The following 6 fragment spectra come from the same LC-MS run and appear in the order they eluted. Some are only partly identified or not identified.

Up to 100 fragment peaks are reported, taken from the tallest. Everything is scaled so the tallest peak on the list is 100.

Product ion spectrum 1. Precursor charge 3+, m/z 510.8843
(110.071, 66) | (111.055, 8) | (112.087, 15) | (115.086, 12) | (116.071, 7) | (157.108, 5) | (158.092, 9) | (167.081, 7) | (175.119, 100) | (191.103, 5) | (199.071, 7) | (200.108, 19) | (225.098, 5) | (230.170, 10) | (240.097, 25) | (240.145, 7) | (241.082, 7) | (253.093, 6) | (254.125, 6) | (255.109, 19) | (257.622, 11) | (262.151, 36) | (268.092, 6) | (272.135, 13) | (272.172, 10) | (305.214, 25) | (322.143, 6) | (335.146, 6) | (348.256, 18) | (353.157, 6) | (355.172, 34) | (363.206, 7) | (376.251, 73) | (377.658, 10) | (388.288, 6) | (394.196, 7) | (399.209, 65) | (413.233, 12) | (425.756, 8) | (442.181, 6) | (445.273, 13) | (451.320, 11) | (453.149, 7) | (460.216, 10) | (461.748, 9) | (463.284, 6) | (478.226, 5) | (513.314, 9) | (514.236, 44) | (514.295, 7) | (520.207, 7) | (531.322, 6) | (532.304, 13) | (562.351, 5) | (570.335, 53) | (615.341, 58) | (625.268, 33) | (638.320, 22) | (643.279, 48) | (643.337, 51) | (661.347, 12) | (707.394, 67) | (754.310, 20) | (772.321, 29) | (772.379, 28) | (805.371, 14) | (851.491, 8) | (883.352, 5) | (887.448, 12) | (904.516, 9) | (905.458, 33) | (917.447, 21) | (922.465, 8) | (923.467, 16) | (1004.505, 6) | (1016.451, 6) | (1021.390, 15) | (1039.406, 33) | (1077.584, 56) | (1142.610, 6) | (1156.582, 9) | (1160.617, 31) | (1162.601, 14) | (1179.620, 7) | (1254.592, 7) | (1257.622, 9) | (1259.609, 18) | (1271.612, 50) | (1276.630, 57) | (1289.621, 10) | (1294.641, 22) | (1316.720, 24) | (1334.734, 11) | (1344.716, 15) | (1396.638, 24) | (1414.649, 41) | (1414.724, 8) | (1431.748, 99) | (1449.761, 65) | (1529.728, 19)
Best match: [TMTpro]-ASS[Phospho]EEEDHSR
Est. probability: 0.90
Not ruled out: [TMTpro]-AS[Phospho]SEEEDHSR [0.10]
Too few site-determining ions to place the modification firmly.
Mods: a TMTpro tag on the N-terminus and phosphorylation on S3 | Elemental formula: C51[13C]7H93N16[15N]2O28P | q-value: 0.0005 | Source protein: Ankyrin-3 (Ank3, O70511) | Position in protein: 2214-2223
Peak labels (top candidate): 110.071 [imm H], 112.087 [imm R-NH3], 157.108 [y(1)-H2O], 158.092 [y(1)-NH3], 175.119 [y(1)], 191.103 [y(3)-H2O²⁺], 200.108 [y(3)²⁺], 257.622 [y(4)²⁺], 262.151 [y(2)], 305.214 [tag ion], 322.143 [y(5)²⁺], 348.256 [a(1)], 376.251 [b(1)], 377.658 [y(6)-H2O²⁺], 399.209 [y(3)], 442.181 [y(7)-H2O²⁺], 445.273 [b(2)-H2O], 463.284 [b(2)], 478.226 [precursor-H3PO4³⁺], 514.236 [y(4)], 532.304 [b(3)-H3PO4], 625.268 [y(5)-H2O], 643.279 [y(5)], 661.347 [b(4)-H3PO4], 754.310 [y(6)-H2O], 772.321 [y(6)], 883.352 [y(7)-H2O]

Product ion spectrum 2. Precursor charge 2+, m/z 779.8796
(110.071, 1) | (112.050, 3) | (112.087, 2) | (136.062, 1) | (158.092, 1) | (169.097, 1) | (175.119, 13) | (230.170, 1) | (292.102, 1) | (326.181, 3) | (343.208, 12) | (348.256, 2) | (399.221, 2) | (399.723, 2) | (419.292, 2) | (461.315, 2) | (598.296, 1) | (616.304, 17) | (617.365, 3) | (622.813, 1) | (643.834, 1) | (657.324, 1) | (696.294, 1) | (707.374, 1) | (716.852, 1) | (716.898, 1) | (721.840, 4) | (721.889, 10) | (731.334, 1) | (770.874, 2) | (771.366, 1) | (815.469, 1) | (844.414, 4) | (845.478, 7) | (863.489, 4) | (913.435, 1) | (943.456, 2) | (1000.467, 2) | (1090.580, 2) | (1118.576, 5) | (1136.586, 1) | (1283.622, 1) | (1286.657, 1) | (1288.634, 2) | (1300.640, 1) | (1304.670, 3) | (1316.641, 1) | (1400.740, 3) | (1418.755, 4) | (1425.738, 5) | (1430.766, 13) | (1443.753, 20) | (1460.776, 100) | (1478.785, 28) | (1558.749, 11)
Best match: [TMTpro]-RSS[Phospho]IDGSEPAR
Est. probability: 0.80
Not ruled out: [TMTpro]-RS[Phospho]SIDGSEPAR [0.15]
Too few site-determining ions to place the modification firmly.
Source protein: G protein-coupled receptor 153 (Gpr153, D4ABT6) | Position in protein: 227-237
Peak labels (top candidate): 112.087 [imm R-NH3], 158.092 [y(1)-NH3], 175.119 [y(1)], 326.181 [y(3)-NH3], 343.208 [y(3)], 461.315 [b(1)], 598.296 [y(6)-H2O], 616.304 [y(6)], 617.365 [b(3)-H3PO4], 643.834 [b(10)-H3PO4²⁺], 731.334 [y(7)], 770.874 [precursor-H2O²⁺], 771.366 [precursor-NH3²⁺], 844.414 [y(8)], 845.478 [b(5)-H3PO4], 913.435 [y(9)-H3PO4], 943.456 [b(5)], 1000.467 [b(6)], 1118.576 [b(8)-H3PO4], 1286.657 [b(10)-H3PO4], 1558.749 [precursor]

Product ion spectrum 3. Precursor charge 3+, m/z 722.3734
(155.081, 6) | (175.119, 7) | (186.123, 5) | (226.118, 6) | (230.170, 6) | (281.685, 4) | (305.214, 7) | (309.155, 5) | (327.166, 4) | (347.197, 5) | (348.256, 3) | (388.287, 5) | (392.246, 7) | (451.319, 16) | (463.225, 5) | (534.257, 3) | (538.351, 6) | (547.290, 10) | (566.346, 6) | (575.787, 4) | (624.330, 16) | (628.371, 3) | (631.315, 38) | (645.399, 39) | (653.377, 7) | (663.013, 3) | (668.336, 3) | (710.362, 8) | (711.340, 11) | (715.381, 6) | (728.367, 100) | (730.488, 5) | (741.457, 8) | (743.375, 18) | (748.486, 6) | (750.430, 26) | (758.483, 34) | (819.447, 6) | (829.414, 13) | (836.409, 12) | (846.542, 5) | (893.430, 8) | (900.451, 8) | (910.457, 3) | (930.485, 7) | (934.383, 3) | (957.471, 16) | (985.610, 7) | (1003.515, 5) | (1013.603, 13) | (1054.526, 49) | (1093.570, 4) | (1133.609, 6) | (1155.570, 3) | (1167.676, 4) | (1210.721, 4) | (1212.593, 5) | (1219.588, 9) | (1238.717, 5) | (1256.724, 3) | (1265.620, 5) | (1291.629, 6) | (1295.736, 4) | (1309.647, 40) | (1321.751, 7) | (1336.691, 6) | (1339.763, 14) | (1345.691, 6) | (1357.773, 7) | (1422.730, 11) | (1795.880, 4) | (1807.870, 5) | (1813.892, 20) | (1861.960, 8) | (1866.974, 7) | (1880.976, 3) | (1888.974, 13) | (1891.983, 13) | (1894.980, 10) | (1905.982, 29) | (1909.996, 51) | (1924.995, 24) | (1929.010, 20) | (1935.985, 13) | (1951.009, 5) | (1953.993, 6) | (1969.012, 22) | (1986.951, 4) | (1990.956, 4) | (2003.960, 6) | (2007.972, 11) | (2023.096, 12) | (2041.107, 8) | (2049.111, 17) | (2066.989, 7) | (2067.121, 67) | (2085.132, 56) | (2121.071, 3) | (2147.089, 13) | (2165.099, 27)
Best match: [TMTpro]-TRT[Phospho]LPGTPGATPPASGGSR
Est. probability: 0.80
Not ruled out: [TMTpro]-T[Phospho]RTLPGTPGATPPASGGSR [0.15]
Too few site-determining ions to place the modification firmly.
Peak labels (top candidate): 155.081 [int(PG)], 175.119 [y(1)], 226.118 [int(PGA)], 281.685 [b(2)²⁺], 305.214 [tag ion], 327.166 [int(TPGA)], 463.225 [y(5)], 534.257 [y(6)], 547.290 [b(7)-H2O²⁺], 624.330 [b(9)-H2O²⁺], 631.315 [y(7)], 645.399 [b(3)-H3PO4], 710.362 [y(8)-H2O], 711.340 [y(8)-NH3], 715.381 [a(3)], 728.367 [y(8)], 743.375 [b(3)], 758.483 [b(4)-H3PO4], 829.414 [y(9)], 900.451 [y(10)], 957.471 [y(11)], 1013.603 [b(7)-H3PO4], 1054.526 [y(12)], 1093.570 [b(7)-H2O], 1155.570 [y(13)], 1167.676 [b(9)-H3PO4], 1212.593 [y(14)], 1238.717 [b(10)-H3PO4], 1291.629 [y(15)-H2O], 1309.647 [y(15)], 1336.691 [b(10)], 1339.763 [b(11)-H3PO4], 1422.730 [y(16)], 2165.099 [precursor]

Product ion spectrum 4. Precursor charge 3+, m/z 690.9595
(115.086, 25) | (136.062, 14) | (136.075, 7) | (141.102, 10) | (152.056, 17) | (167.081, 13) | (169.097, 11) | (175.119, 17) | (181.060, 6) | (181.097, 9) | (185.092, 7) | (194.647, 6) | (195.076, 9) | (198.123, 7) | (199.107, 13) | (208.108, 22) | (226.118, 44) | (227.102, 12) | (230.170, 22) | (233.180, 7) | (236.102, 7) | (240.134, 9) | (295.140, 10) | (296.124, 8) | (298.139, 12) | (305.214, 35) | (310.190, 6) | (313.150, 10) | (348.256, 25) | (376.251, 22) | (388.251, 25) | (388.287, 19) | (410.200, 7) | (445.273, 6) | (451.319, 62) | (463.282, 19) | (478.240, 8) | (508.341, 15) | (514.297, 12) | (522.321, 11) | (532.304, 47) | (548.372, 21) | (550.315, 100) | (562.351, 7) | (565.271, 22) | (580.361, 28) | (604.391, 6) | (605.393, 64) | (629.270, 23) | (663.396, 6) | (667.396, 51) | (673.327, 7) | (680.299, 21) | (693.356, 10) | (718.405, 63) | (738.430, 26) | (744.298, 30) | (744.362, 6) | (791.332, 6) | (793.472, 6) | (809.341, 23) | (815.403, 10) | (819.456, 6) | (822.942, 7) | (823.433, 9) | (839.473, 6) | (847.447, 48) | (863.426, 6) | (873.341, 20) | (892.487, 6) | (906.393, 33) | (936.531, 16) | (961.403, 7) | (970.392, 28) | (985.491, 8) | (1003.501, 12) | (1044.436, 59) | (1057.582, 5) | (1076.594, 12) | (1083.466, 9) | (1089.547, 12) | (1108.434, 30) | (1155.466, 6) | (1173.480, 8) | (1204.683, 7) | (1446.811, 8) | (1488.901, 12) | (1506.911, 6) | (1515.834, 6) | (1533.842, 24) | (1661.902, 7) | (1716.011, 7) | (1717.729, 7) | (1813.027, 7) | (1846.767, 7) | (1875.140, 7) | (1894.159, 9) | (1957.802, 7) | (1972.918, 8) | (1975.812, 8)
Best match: [TMTpro]-ASSPAESS[Phospho]PEDSGYM[Oxidation]R
Est. probability: 0.80
Not ruled out: [TMTpro]-ASSPAES[Phospho]SPEDSGYM[Oxidation]R [0.20]
Too few site-determining ions to place the modification firmly.
Peak labels (top candidate): 136.075 [imm Y], 175.119 [y(1)], 298.139 [int(PAE)], 305.214 [tag ion], 348.256 [a(1)], 376.251 [b(1)], 445.273 [b(2)-H2O], 463.282 [b(2)], 478.240 [y(4)-CH4SO], 522.321 [a(3)], 532.304 [b(3)-H2O], 550.315 [b(3)], 565.271 [y(5)-CH4SO], 629.270 [y(5)], 680.299 [y(6)-CH4SO], 718.405 [b(5)], 744.298 [y(6)], 809.341 [y(7)-CH4SO], 819.456 [a(6)], 847.447 [b(6)], 873.341 [y(7)], 906.393 [y(8)-CH4SO], 970.392 [y(8)], 1003.501 [b(8)-H3PO4], 1083.466 [b(8)-H2O]

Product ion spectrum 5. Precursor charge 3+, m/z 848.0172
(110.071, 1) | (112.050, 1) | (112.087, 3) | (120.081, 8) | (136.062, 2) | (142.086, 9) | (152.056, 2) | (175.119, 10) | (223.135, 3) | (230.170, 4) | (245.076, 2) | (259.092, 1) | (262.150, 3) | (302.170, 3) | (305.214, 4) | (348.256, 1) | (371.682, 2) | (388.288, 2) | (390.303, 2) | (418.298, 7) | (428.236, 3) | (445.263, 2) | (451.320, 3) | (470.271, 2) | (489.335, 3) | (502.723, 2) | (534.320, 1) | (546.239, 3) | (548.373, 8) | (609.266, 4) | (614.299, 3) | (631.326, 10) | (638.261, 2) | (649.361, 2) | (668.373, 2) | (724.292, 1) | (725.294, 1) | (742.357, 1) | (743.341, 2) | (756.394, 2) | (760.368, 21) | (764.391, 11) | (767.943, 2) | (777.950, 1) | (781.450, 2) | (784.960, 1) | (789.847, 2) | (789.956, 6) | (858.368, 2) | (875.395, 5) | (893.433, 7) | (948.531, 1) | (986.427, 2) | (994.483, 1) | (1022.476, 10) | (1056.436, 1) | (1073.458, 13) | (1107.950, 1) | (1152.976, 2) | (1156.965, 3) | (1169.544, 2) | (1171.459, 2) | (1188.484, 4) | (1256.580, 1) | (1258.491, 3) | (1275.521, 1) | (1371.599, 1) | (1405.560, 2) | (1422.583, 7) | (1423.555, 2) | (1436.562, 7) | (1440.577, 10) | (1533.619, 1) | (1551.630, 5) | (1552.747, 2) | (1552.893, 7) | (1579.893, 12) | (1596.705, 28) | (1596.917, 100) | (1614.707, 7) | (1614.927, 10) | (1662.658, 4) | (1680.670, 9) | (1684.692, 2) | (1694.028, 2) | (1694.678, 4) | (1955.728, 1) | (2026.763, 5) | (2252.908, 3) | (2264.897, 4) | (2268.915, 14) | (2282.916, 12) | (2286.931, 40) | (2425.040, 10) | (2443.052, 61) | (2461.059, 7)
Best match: [TMTpro]-IAC[Carbamidomethyl]DEEFSDS[Phospho]EDEGEGGRR
Est. probability: 0.98
Mods: a TMTpro tag on the N-terminus, carbamidomethylation on C3 and phosphorylation on S10 | Elemental formula: C92[13C]7H154N27[15N]2O45PS | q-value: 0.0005
Peak labels: 112.087 [imm R-NH3], 120.081 [imm F], 175.119 [y(1)], 223.135 [y(4)²⁺], 305.214 [tag ion], 371.682 [y(7)-H2O²⁺], 390.303 [a(1)], 418.298 [b(1)], 428.236 [y(4)-NH3], 445.263 [y(4)], 489.335 [b(2)], 502.723 [y(9)²⁺], 614.299 [y(6)-NH3], 631.326 [y(6)], 638.261 [y(12)-H3PO4²⁺], 649.361 [b(3)], 742.357 [y(7)-H2O], 743.341 [y(7)-NH3], 760.368 [y(7)], 764.391 [b(4)], 858.368 [y(8)-NH3], 875.395 [y(8)], 893.433 [b(5)], 986.427 [y(9)-H2O], 994.483 [a(6)], 1022.476 [b(6)], 1073.458 [y(10)-H3PO4], 1169.544 [b(7)], 1188.484 [y(11)-H3PO4], 1256.580 [b(8)], 1275.521 [y(12)-H3PO4], 1371.599 [b(9)], 1422.583 [y(13)-H3PO4], 1551.630 [y(14)-H3PO4], 1680.670 [y(15)-H3PO4], 1684.692 [b(12)-H3PO4], 1955.728 [y(17)-H3PO4], 2026.763 [y(18)-H3PO4]

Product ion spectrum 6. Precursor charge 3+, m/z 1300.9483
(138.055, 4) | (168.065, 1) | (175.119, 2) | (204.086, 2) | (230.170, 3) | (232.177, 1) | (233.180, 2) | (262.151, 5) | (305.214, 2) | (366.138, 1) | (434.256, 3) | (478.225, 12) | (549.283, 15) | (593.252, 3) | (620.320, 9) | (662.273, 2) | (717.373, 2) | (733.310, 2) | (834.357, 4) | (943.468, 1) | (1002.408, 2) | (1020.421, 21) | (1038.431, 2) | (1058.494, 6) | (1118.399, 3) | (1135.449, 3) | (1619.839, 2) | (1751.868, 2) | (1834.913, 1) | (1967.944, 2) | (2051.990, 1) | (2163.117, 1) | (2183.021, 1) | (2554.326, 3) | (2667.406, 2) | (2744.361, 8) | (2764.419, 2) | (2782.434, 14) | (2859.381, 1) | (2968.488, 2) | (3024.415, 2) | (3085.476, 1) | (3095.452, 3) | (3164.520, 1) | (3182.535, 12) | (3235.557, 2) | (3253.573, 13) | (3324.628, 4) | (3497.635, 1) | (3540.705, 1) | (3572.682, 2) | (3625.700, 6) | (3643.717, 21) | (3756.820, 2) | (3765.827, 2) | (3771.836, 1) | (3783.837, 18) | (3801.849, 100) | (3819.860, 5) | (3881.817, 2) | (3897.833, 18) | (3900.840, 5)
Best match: [TMTpro]-EDAPPEDK[TMTpro]ESESEAK[TMTpro]LDGETAS[Phospho]DSESR
Est. probability: 0.98
Mods: a TMTpro tag on the N-terminus, a TMTpro tag on K8, a TMTpro tag on K15 and phosphorylation on S22 | Elemental formula: C139[13C]21H258N35[15N]6O68P | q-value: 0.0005 | Source protein: Phosphatidate cytidylyltransferase 2 (Cds2, Q91XU8) | Position in protein: 11-37
Peak labels: 175.119 [y(1)], 262.151 [y(2)], 305.214 [tag ion], 434.256 [b(1)], 478.225 [y(4)], 549.283 [b(2)], 593.252 [y(5)], 620.320 [b(3)], 662.273 [y(6)-H3PO4], 717.373 [b(4)], 733.310 [y(7)-H3PO4], 834.357 [y(8)-H3PO4], 943.468 [b(6)], 1020.421 [y(10)-H3PO4], 1058.494 [b(7)], 1118.399 [y(10)], 1135.449 [y(11)-H3PO4], 1619.839 [b(9)], 1751.868 [y(14)-H3PO4], 1967.944 [y(16)-H3PO4], 2051.990 [b(13)], 3900.840 [precursor]

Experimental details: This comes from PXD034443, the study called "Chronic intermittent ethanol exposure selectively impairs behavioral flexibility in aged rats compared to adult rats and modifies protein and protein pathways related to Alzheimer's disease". Sample: Rattus norvegicus. Peptides were produced with trypsin as the protease. Mass spectrometer: Q Exactive HF.